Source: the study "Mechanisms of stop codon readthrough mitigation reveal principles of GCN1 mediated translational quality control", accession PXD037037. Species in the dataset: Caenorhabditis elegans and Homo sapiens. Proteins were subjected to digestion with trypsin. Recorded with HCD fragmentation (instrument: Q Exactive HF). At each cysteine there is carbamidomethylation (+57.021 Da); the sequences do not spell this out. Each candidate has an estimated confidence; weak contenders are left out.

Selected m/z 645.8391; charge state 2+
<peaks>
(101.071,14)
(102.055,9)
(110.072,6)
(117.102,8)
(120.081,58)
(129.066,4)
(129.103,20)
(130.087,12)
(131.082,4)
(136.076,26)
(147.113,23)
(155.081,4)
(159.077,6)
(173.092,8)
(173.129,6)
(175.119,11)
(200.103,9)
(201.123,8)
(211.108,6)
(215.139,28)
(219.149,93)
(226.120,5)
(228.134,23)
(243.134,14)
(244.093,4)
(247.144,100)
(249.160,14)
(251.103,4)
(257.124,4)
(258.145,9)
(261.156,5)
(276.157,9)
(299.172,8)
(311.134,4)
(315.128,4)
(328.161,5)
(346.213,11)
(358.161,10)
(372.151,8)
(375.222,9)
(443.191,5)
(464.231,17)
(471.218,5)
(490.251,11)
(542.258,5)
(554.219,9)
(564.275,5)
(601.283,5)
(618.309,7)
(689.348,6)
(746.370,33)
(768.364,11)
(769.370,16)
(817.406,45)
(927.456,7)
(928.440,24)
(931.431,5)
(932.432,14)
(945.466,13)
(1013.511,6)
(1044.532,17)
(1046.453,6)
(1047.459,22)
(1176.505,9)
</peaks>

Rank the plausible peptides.
VFVQAGAQDVEK (very strong)

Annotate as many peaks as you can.
b2	247.144
a2	219.149
imm. F	120.081
y8	817.406
y7	746.370
y9-NH3	928.440
int. VQ	228.134
y1	147.113
y1-H2O	129.103
y10	1044.532
y9-H2O^2	464.231
imm. Q	101.071
y9	945.466
y1-NH3	130.087
y4	490.251
b3	346.213
y2-H2O	258.145
y3	375.222
y2	276.157
imm. E	102.055
int. QA	200.103
int. VQA	299.172
int. GAQD	372.151
y9-H2O	927.456
y5	618.309
y6	689.348
y5-NH3	601.283
int. QAGA	328.161
int. AQD	315.128
int. QD	244.093
int. AG	129.066
int. QAG	257.124

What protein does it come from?
Cytochrome b-c1 complex subunit 1, mitochondrial (ucr-1, P98080, Caenorhabditis elegans), residues 121 to 132.

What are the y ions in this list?
y1, y2, y3, y4, y5, y6, y7, y8, y9 and y10.